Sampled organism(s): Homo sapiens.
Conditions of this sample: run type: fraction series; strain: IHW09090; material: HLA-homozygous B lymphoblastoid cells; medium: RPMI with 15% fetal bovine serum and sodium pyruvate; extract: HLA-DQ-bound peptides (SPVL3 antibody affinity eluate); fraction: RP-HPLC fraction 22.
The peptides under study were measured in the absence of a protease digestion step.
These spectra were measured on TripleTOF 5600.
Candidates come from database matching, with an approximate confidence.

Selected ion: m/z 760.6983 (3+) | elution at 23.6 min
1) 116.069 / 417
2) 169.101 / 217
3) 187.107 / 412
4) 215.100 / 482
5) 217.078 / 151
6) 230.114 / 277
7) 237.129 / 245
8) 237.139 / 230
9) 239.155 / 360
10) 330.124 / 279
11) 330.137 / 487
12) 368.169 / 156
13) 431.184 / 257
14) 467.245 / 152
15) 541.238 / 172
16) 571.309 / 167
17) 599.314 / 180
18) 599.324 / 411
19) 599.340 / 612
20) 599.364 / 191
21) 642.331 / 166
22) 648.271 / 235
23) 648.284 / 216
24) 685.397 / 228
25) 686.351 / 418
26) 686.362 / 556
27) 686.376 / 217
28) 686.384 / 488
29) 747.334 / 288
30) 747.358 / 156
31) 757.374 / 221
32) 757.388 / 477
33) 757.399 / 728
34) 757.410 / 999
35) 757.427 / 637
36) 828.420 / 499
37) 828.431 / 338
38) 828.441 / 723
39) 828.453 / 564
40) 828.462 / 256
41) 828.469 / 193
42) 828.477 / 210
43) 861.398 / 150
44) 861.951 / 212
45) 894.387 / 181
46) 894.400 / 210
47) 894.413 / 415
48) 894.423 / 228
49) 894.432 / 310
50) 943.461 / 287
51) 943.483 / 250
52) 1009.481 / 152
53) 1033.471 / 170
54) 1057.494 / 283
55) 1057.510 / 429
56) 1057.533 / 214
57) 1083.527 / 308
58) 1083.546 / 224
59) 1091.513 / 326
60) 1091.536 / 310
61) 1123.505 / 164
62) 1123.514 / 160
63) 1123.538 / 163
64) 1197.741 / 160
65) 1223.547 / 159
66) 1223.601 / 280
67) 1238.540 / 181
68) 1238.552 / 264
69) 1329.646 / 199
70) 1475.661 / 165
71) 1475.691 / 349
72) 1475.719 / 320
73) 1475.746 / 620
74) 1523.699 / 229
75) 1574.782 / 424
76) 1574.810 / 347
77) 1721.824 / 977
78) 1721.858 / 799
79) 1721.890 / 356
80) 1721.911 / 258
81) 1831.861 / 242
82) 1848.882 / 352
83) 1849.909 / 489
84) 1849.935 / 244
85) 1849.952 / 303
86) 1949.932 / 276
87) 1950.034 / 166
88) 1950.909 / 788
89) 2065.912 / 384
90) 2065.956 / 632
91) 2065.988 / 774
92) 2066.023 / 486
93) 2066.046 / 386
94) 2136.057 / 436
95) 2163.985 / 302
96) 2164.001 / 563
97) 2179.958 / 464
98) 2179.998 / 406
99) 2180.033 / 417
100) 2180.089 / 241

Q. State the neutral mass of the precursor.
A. It comes to 2279.073 Da, via (m/z − 1.00728) × 3.

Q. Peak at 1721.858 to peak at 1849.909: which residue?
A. Between the peaks lies a gap of 128.051, matching glutamine (Q), for which the residue mass is 128.059.

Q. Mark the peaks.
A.
* 116.069 = y1
* 599.340 = y5
* 686.362 = y6
* 757.399 = y7
* 828.441 = y8
* 943.461 = y9
* 1057.510 = y10
* 1475.719 = y13
* 1574.782 = y14
* 1721.858 = y15
* 1849.909 = y16
* 2065.988 = y18
* 215.100 = b2
* 330.124 = b3
* 431.184 = b4
* 1223.547 = b10
* 1523.699 = b13
* 2065.956 = b18
* 1033.471 = b18++
* 1831.861 = y16-H2O
* 2163.985 = y19-NH3
* 1091.513 = b9-NH3
* 187.107 = a2
* 230.114 = AAS internal

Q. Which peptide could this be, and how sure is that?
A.
* VDDTQFVRFDNDAASPRMVP | 99%

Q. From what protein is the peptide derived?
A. HLA class I histocompatibility antigen, alpha chain E (HLA-E, P13747), residues 49 to 68.

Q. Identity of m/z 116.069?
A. m/z 116.069: y1, the last residue (P), charge 1+.

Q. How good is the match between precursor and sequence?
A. The calculated m/z is 760.6953, so the error is +3.9 ppm.

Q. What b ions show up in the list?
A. b2, b3, b4, b10, b13 and b18.